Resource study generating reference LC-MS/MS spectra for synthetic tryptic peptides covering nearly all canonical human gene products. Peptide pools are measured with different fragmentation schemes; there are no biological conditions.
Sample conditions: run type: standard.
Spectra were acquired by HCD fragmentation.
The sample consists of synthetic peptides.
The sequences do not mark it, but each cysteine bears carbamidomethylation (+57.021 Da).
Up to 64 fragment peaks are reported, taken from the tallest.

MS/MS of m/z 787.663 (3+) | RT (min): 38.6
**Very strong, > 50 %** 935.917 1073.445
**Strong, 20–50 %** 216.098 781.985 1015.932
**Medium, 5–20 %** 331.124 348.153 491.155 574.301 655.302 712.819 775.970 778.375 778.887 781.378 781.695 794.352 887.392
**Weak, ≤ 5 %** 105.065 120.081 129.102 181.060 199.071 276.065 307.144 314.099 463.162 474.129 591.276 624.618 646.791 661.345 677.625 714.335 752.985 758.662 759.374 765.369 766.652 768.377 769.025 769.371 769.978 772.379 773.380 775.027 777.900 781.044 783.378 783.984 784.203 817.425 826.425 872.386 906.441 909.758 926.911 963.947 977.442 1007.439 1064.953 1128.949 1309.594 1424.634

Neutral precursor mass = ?
In daltons, 2359.967, from (m/z − 1.00728) × 3.

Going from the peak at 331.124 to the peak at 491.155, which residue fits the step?
Subtraction gives 160.031, which matches the residue mass of cysteine (C) with carbamidomethylation (160.031).

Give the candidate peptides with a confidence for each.
SQDCPWYDQGFCKDGPLCK 99%

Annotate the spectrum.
{"307.144": "y2", "574.301": "y5", "817.425": "y7", "591.276": "y10^2", "1309.594": "y11", "655.302": "y11^2", "1424.634": "y12", "712.819": "y12^2", "794.352": "y13^2", "887.392": "y14^2", "935.917": "y15^2", "1015.932": "y16^2", "677.625": "y16^3", "1073.445": "y17^2", "216.098": "b2", "331.124": "b3", "491.155": "b4", "129.102": "y1-H2O", "646.791": "y11-NH3^2", "926.911": "y15-H2O^2", "199.071": "b2-NH3", "314.099": "b3-NH3", "474.129": "b4-NH3", "463.162": "a4", "781.985": "prec-NH3^3", "276.065": "internal DC", "120.081": "imm F"}